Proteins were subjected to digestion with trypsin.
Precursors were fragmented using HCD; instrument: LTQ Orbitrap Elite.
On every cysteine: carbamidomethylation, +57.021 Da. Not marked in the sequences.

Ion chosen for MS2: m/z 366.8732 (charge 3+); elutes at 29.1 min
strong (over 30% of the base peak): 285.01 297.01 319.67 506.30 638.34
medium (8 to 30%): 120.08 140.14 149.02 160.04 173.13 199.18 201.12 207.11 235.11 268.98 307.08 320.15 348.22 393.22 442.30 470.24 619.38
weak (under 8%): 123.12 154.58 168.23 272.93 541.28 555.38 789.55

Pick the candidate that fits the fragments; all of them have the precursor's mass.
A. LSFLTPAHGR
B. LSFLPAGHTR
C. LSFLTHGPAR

(B)

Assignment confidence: 0.99
Identified fragments: 207.11 is y3²⁺, 470.24 is y4, 541.28 is y5, 638.34 is y6, 319.67 is y6²⁺, 201.12 is b2, 173.13 is a2, 120.08 is imm. F